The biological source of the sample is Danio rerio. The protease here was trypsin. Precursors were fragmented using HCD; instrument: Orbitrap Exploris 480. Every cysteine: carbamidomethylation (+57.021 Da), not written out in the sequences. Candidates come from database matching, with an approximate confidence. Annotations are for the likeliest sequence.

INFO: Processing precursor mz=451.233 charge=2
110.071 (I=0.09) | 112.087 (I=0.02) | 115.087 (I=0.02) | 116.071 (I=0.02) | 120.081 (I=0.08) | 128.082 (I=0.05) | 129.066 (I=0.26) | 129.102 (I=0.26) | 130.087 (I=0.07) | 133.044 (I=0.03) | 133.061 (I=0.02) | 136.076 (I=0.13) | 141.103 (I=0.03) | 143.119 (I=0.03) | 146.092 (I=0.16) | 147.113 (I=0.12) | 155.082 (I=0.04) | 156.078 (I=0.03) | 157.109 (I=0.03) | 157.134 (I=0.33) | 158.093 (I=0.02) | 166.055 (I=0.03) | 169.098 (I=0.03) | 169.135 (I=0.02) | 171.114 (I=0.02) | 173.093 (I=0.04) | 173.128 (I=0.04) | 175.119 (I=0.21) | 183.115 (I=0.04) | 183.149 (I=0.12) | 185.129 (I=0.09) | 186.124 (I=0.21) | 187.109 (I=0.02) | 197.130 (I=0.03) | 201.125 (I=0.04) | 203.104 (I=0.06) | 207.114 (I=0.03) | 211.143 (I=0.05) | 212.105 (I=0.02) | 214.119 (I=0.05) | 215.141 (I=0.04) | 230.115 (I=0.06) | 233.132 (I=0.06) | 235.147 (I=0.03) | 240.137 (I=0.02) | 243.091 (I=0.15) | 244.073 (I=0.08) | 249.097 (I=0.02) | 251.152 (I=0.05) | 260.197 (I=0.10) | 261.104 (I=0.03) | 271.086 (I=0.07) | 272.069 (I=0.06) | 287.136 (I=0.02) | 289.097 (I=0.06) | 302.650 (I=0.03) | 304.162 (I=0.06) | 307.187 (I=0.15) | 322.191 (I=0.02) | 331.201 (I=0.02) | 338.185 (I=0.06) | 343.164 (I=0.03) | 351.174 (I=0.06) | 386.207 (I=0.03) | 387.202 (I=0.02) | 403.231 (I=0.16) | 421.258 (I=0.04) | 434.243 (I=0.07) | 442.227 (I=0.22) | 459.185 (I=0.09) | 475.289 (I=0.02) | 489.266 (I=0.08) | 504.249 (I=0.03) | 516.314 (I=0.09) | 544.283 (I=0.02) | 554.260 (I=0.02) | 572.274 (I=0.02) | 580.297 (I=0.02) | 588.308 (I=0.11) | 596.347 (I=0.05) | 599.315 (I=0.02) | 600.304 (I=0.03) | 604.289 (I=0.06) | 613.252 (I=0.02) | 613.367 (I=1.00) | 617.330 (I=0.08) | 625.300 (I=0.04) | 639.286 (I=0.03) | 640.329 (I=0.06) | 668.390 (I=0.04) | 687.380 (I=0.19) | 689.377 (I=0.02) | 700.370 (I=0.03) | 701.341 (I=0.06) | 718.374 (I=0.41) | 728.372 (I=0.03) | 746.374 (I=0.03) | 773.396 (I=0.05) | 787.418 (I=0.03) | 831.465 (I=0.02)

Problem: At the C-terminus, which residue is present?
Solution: Residue: arginine (R).

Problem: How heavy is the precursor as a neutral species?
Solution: Mass (neutral) 900.451 Da, computed as (m/z − 1.00728) × 2.

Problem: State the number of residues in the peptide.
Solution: The peptide is 7 residues long.

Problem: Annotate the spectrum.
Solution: y1 +R = 175.119; y2 +E = 304.162; y3 +V = 403.231; y4 +I = 516.314; y5 +P = 613.367; y5^2 = 307.187; y6 +C = 773.396; y6^2 = 387.202; b2 +QC = 289.097; y1-H2O = 157.109; y1-NH3 = 158.093; y2-NH3 = 287.136; y3-NH3 = 386.207; y5-NH3 = 596.347; b2-H2O = 271.086; b2-NH3 = 272.069; b5-H2O = 580.297; a2 = 261.104; parent-H2O^2 = 442.227; immonium R-NH3 = 112.087; immonium C(cam) = 133.044

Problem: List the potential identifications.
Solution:
1. QCPIVER [firm, 99%]

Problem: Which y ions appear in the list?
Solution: y1, y2, y3, y4, y5 and y6.

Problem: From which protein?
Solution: Small ribosomal subunit protein uS7 (rps5, Q8JHH3), residues 65 to 71.

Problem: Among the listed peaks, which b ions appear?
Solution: b2.